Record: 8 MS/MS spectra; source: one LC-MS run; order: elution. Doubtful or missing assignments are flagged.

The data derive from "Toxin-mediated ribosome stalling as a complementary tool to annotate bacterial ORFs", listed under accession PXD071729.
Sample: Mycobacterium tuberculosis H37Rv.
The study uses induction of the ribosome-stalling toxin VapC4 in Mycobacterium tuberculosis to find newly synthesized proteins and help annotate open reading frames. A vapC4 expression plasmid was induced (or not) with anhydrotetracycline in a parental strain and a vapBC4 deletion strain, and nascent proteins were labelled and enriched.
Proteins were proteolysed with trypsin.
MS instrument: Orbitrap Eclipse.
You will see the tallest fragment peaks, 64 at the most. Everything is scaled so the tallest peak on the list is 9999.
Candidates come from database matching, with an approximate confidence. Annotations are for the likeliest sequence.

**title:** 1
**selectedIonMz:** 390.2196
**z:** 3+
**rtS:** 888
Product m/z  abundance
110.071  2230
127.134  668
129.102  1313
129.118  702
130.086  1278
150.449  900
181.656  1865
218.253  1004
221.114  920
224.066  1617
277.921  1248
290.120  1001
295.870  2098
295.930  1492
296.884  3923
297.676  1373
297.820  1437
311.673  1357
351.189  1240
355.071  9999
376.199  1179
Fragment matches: imm H at 110.07, y1-H2O at 129.10, y1-NH3 at 130.09, b5²⁺ at 311.67, b6²⁺ at 376.20
Shortlist:
1. KRAEHELGTK: 0.60

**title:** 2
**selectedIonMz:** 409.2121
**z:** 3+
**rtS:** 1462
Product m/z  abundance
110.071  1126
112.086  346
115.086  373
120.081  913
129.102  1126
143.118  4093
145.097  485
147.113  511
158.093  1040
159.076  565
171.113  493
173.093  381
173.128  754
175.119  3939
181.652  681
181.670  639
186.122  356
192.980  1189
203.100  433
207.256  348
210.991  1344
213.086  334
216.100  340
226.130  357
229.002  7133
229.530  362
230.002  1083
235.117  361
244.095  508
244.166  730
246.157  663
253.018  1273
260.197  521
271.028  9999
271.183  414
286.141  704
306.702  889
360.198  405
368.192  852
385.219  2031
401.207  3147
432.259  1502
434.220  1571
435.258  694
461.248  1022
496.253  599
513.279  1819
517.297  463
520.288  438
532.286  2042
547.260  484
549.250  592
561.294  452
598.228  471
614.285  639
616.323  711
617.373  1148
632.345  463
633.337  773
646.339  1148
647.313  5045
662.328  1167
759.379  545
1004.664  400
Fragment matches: -
Shortlist: unidentified

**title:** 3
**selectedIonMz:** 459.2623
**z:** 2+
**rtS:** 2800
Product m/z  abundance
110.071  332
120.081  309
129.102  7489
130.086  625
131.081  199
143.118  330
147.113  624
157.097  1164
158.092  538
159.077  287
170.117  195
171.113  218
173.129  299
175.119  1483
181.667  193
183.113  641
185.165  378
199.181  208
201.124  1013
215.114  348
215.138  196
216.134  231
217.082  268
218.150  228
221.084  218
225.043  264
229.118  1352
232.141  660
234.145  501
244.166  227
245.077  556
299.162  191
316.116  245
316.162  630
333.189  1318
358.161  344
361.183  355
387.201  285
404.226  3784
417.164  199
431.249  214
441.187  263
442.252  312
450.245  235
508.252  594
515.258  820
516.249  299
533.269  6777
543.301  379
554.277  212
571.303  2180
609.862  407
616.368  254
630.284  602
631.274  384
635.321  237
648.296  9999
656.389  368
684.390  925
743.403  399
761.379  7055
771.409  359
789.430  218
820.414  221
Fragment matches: y1-H2O at 129.10, y1-NH3 at 130.09, y1 at 147.11, y2-H2O at 216.13, y2 at 234.15, b3 at 442.25, a4 at 543.30, b4-NH3 at 554.28, b4 at 571.30, a5 at 656.39, b5 at 684.39, y6-H2O at 743.40, b6 at 771.41
Shortlist:
1. RVWELSK: 0.55
Likely co-fragmented peptide: GVLDEATGR, 2+, precursor 459.24. Ions: b2 at 157.10, y1 at 175.12, y2 at 232.14, y3 at 333.19, y4 at 404.23, y5 at 533.27, y6 at 648.30, y7 at 761.38

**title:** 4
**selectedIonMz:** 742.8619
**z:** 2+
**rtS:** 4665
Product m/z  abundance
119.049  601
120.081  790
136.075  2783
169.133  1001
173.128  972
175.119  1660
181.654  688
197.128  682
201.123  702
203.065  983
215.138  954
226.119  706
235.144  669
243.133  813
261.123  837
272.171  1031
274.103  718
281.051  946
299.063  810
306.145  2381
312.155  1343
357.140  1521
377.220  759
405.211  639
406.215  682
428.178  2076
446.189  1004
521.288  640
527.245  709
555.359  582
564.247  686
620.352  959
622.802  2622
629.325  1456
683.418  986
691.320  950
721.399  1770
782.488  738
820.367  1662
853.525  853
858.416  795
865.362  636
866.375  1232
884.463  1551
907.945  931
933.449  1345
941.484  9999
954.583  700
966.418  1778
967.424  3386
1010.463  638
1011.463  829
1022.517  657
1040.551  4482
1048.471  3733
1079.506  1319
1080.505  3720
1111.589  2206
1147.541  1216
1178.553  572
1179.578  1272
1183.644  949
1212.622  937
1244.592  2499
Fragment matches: -
Shortlist: no reliable match
Seems to contain ions of: SDATAVGYTVQAFR, 2+, precursor 743.37. Ions: y1 at 175.12, b2 at 203.07, b3 at 274.10, b5 at 446.19, y5 at 620.35, y6 at 721.40, y7 at 884.46, y8 at 941.48, y9 at 1040.55, y10 at 1111.59

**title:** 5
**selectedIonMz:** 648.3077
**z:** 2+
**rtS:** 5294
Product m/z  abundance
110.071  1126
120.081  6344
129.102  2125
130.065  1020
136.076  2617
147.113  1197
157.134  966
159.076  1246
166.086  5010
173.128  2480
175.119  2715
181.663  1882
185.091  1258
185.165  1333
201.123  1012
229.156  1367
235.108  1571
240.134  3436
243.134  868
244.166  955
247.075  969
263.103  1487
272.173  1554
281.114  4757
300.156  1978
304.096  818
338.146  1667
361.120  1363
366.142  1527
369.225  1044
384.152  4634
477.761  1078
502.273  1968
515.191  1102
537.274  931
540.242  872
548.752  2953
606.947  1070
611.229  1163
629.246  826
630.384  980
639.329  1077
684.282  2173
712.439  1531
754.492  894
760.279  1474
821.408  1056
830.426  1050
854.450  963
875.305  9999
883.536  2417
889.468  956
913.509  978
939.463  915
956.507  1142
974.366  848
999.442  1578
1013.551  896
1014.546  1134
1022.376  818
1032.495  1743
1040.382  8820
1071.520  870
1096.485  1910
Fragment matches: -
Shortlist: no reliable match

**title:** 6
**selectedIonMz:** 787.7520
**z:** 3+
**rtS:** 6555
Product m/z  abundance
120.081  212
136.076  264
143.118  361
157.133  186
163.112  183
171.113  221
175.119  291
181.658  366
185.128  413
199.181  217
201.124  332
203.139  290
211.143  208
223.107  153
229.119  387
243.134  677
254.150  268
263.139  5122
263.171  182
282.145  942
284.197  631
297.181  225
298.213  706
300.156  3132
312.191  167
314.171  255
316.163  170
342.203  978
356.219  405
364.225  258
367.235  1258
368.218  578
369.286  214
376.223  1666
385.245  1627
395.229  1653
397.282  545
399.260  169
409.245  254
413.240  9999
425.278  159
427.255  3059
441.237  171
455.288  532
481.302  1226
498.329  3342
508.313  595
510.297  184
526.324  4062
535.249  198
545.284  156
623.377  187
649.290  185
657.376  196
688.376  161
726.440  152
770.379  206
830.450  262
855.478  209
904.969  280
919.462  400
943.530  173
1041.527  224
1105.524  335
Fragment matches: y1 at 175.12, y6 at 688.38, y8 at 830.45, y9 at 943.53
Shortlist:
1. (pyro)-QTVIAGPPEQVDTVIAAVATQNR: 0.60

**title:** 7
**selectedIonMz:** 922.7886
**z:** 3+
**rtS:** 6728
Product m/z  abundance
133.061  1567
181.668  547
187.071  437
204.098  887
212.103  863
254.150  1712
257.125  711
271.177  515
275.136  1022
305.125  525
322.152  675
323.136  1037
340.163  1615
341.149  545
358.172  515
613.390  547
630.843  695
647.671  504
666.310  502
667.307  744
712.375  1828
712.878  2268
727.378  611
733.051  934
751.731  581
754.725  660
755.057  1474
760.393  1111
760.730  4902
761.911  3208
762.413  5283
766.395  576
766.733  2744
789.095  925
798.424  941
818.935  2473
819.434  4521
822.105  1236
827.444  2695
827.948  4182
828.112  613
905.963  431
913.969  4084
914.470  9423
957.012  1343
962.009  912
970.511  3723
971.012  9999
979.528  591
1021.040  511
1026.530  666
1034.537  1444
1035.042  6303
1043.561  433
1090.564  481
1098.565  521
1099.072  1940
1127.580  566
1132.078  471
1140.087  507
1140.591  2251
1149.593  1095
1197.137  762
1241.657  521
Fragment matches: -
Shortlist: none found

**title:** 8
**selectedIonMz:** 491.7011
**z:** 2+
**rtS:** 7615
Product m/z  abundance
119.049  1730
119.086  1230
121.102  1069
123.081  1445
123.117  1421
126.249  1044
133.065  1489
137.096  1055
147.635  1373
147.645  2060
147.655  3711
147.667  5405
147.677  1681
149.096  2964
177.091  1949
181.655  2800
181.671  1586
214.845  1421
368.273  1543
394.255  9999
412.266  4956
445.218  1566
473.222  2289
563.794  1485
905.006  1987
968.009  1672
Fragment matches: -
Shortlist: not identified